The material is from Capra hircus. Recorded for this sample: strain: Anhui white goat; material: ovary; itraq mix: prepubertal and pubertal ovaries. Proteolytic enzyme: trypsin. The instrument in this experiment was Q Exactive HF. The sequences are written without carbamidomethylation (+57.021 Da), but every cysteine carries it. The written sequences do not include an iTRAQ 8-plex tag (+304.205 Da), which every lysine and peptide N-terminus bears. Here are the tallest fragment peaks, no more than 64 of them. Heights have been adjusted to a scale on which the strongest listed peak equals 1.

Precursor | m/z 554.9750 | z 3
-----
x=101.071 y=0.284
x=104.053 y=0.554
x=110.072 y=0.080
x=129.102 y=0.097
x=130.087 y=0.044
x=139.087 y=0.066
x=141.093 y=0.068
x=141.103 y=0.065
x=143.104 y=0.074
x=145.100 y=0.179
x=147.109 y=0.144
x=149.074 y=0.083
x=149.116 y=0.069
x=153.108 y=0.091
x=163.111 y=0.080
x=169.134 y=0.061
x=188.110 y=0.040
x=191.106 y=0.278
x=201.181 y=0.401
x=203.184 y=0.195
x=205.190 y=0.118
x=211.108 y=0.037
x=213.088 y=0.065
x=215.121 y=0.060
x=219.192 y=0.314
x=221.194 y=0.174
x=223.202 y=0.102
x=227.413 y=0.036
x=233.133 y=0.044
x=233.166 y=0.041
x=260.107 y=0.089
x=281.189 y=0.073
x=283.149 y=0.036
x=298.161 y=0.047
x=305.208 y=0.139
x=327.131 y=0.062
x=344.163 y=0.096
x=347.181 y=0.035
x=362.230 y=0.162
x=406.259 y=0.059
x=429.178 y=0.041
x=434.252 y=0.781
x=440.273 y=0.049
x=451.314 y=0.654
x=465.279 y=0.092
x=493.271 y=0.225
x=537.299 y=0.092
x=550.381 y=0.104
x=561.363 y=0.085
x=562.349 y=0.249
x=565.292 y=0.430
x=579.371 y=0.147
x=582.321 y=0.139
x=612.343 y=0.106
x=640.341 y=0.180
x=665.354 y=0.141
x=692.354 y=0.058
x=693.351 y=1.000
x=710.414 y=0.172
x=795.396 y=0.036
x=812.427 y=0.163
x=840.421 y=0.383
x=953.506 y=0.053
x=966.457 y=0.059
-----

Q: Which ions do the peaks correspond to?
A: y1 +K 451.314, y2 +Q 579.371, y3 +M 710.414, b1 +E 434.252, b2 +M 565.292, b3 +Q 693.351, b4 +F 840.421, b5 +L 953.506, y2-H2O 561.363, y2-NH3 562.349, a1 406.259, a2 537.299, a3 665.354, a4 812.427, MQ internal 260.107, imm Q 101.071, imm M 104.053, intact tag 305.208

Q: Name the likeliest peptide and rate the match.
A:
#1 EMQFLMQK 99%

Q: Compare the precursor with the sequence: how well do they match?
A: Since the calculated m/z is 554.9771, the error works out to -3.8 ppm.

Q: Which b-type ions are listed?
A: b1, b2, b3, b4 and b5.

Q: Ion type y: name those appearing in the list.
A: y1, y2 and y3.